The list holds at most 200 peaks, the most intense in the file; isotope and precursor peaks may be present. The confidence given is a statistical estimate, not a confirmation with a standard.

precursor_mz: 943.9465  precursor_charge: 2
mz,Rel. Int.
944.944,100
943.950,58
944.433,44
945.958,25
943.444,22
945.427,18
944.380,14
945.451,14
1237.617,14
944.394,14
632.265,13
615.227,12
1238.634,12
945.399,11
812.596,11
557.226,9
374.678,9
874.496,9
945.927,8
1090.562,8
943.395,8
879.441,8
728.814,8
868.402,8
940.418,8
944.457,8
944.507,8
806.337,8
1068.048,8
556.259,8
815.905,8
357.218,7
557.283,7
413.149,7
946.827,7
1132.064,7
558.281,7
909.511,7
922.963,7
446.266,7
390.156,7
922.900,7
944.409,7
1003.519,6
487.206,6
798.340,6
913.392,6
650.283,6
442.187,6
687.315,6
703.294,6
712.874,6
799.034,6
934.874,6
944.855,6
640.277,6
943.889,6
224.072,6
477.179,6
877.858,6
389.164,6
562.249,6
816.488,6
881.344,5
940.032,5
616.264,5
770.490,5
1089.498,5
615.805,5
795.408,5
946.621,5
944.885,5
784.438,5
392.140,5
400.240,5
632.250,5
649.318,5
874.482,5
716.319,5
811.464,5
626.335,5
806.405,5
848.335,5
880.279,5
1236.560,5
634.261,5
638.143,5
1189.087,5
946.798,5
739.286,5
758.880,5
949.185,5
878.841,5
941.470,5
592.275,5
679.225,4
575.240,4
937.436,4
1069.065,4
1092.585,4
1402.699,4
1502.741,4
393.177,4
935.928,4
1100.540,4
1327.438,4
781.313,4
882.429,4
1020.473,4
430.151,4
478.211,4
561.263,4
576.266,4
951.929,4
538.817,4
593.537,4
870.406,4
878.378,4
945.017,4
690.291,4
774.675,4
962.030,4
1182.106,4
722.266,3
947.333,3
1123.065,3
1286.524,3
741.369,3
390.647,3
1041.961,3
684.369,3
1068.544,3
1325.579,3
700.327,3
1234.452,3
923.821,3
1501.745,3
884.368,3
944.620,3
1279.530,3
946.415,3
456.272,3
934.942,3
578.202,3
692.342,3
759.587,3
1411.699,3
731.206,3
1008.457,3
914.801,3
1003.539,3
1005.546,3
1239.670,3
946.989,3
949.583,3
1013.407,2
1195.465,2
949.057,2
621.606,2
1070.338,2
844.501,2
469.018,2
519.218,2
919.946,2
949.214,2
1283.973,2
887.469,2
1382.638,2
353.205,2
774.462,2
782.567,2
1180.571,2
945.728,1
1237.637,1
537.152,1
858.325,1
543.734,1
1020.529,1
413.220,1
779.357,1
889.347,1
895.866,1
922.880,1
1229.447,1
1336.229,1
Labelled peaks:
y_4	446.266
y_8	874.496
y_9	1003.539
y_10	1090.562
y_11	1237.637
y_13	1501.745
y_15^2	879.441
b_4	487.206
b_5	650.283
b_7	884.368
b_8	1013.407
y_3-18	357.218
y_12-17^2	692.342
y_14-18^2	806.405
b_5-18	632.265
precursor-18^2	934.942
precursor^2	943.950
y_13 M+1	1502.741
Ranking: {"EQQTYFSESEIVAISR": "40%"}

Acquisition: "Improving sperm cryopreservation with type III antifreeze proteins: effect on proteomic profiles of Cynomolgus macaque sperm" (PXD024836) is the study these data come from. Protease: trypsin. Instrument = timsTOF Pro.